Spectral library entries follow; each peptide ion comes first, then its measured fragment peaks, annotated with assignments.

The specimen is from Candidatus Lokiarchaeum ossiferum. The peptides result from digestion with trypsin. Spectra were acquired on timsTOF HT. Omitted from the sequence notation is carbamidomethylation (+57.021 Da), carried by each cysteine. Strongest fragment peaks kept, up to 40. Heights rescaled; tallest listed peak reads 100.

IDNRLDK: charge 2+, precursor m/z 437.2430
• 244.161 12
• 262.137 3 = y2
• 313.115 3
• 315.191 3
• 315.201 12
• 323.186 12 = y5 2+
• 331.125 5
• 344.141 4
• 380.699 6 = y6 2+
• 402.159 5
• 426.232 3
• 428.735 2 = precursor-NH3 2+
• 446.150 7
• 499.264 16 = b4
• 516.205 3
• 517.188 10
• 517.273 4
• 530.293 17
• 584.351 3 = a5
• 612.344 3 = b5
• 614.289 12
• 627.312 3
• 627.360 3 = y5-H2O
• 628.341 6 = y5-NH3
• 629.294 3
• 632.300 11
• 645.320 59
• 645.368 18 = y5
• 724.327 3
• 725.312 6
• 727.372 19 = b6
• 742.335 18
• 742.384 9 = y6-H2O
• 743.347 28
• 744.335 5
• 745.382 6
• 759.366 25
• 760.348 100
• 760.394 52 = y6
• 771.363 4
Assignment confidence: 99%

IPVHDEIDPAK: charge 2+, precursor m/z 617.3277
• 310.212 8 = b3
• 315.199 39 = y3
• 315.212 5
• 365.155 3
• 367.169 4
• 390.223 4
• 404.218 6
• 430.233 5 = y4
• 447.271 4 = b4
• 462.724 30 = y8 2+
• 517.753 4
• 543.316 4 = y5
• 553.285 4
• 559.287 5
• 560.788 100 = y10 2+
• 608.317 7 = precursor-H2O 2+
• 608.735 4
• 610.251 15
• 672.359 6 = y6
• 696.566 4
• 731.413 4
• 787.375 14 = y7
• 787.393 5
• 806.366 20
• 808.370 3
• 832.464 3
• 919.432 6
• 919.454 48 = b8
• 924.426 4
• 924.440 17 = y8
• 924.454 4
• 939.505 4
• 1005.489 4 = y9-H2O
• 1010.531 4
• 1023.517 11 = y9
• 1024.519 12 = y9 13C
• 1087.545 11 = b10
• 1098.557 8
• 1120.553 8 = y10
• 1134.584 4
Assignment confidence: 99%

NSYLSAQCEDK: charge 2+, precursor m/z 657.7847
• 261.024 17
• 283.147 11
• 346.178 12
• 351.050 25
• 352.036 22
• 391.168 13
• 403.138 14
• 433.211 15
• 445.188 18
• 464.729 11
• 514.214 14
• 533.211 15 = y4-H2O
• 533.729 11
• 543.255 15
• 548.250 17 = y9-H2O 2+
• 591.258 13
• 594.288 16
• 620.655 12
• 623.821 19
• 639.787 12
• 644.395 100
• 648.909 14
• 649.281 16 = precursor-NH3 2+
• 650.291 16
• 651.996 18
• 653.328 17
• 671.330 12
• 679.276 12 = y5
• 734.672 15
• 734.696 17
• 750.312 21 = y6
• 795.402 11
• 837.333 47 = y7
• 837.350 45
• 872.427 13
• 929.480 27
• 950.428 49 = y8
• 951.454 16
• 1113.474 17
• 1113.487 14 = y9
Assignment confidence: 99%